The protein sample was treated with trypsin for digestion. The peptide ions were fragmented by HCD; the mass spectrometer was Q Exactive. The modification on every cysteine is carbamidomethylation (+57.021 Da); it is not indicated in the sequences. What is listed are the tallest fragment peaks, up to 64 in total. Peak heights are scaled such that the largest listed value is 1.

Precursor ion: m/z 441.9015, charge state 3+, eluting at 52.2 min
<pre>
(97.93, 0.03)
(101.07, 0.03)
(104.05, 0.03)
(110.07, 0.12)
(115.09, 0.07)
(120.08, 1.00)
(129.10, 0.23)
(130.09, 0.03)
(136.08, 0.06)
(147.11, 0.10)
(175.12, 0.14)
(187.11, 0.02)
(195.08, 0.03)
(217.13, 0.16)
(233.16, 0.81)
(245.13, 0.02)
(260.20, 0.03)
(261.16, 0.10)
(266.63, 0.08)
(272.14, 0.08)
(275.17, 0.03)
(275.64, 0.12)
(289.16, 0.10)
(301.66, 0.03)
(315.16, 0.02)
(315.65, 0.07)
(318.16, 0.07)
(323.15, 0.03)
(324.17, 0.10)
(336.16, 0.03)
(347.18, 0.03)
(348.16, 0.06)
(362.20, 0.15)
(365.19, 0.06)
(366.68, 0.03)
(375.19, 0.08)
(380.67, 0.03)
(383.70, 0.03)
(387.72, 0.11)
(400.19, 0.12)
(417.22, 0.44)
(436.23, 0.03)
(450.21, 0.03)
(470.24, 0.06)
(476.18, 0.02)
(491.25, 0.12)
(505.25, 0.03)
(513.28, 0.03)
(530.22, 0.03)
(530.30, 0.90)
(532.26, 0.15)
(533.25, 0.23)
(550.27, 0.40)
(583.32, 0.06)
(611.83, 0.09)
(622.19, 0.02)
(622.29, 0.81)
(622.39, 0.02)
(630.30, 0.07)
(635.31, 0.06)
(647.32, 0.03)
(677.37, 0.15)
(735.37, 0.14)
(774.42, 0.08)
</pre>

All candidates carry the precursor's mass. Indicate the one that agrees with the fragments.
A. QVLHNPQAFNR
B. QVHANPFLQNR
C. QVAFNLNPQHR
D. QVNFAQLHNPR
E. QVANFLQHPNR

Choice B, QVHANPFLQNR. b and y ions matched to peaks: 5 for A, 13 for B, 2 for C, 1 for D and 3 for E.

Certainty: very high, 99%
Fragment annotation:
101.07 → a1
110.07 → imm(H)
120.08 → imm(F)
175.12 → y1
217.13 → internal PF-CO
233.16 → internal FL-CO
245.13 → internal PF
261.16 → internal FL
266.63 → b5-H2O 2+
272.14 → y2-NH3
275.64 → b5 2+
289.16 → y2
315.16 → b6-H2O 2+
315.65 → b6-NH3 2+
323.15 → internal HAN
324.17 → b6 2+
347.18 → b3-H2O
348.16 → b3-NH3
365.19 → b3
387.72 → y6 2+
400.19 → y3-NH3
417.22 → y3
436.23 → b4
513.28 → y4-NH3
530.30 → y4
532.26 → b5-H2O
533.25 → b5-NH3
550.27 → b5
630.30 → b6-NH3
647.32 → b6
677.37 → y5
774.42 → y6